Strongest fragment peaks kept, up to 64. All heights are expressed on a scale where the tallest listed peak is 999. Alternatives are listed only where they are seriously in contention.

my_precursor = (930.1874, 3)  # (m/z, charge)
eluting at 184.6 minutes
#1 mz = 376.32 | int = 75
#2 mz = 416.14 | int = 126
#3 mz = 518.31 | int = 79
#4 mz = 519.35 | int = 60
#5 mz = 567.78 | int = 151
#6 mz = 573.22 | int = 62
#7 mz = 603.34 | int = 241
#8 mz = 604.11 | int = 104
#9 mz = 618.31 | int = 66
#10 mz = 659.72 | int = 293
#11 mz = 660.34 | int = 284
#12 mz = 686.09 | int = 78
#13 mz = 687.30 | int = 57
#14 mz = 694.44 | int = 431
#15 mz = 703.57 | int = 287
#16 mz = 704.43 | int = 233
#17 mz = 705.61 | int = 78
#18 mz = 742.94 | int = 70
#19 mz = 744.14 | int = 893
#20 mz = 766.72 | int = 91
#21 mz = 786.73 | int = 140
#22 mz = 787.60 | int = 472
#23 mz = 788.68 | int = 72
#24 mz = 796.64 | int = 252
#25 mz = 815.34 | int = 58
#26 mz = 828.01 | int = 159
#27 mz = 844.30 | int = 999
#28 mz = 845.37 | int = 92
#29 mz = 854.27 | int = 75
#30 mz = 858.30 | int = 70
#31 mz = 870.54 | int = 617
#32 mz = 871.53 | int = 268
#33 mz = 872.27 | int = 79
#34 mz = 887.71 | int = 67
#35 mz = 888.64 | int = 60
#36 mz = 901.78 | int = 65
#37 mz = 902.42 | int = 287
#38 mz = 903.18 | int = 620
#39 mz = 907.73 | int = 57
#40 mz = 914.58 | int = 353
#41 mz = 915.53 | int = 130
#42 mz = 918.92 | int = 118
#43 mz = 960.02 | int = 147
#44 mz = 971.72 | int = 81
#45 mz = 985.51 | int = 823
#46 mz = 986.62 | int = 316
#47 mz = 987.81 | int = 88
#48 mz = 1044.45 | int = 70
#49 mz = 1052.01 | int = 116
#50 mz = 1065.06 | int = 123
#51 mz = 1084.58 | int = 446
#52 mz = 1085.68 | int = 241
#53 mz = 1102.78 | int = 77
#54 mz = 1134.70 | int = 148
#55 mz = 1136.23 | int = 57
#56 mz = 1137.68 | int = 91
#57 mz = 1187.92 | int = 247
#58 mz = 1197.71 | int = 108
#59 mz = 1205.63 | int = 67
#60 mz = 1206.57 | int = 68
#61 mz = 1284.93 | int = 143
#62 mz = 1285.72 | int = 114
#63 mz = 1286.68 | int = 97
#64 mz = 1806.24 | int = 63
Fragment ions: y(3) 416.14; y(7) 870.54; y(8) 985.51; y(9) 1084.58; y(10) 1197.71; y(11) 1284.93; y(15)(2+) 828.01; b(3) 603.34; b(7) 971.72; b(8) 1134.70; b(9) 1205.63; b(11)(2+) 703.57; b(13)(2+) 796.64; b(15)(2+) 902.42; b(16)(2+) 960.02; b(11)-H2O(2+) 694.44; b(12)-H2O(2+) 744.14; b(13)-H2O(2+) 787.60; b(14)-H2O(2+) 844.30; y(7) M+1 871.53; y(8) M+1 986.62; y(9) M+1 1085.68
Candidate: [TMT6plex]-LLFTPGLYALSVSLVDPNNELQR, probability 0.99
Mods: a TMT 6/10/11-plex tag on the N-terminus
Share of listed intensity explained: 60%
Bond coverage: 11 of 22
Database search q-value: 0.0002
From protein: Uncharacterized protein (PAPYR_8494, A0ABQ8UAJ0)
Location: 135-157
Organism: Paratrimastix pyriformis
Measured neutral mass: 2787.540 Da
Stretches of unproven order: L1-F3, T4-L7, L10-S11, P17-E20, L21-R23

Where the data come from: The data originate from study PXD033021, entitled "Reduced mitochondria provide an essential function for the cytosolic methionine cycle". The biological material was derived from Paratrimastix pyriformis. Sample conditions: material: cells; tmt channels: differential centrifugation subcellular fractions (LOPIT). Proteolysis: trypsin. How were the spectra acquired? On Orbitrap Fusion, using CID. The fragment scans are low resolution (about ±0.5 m/z).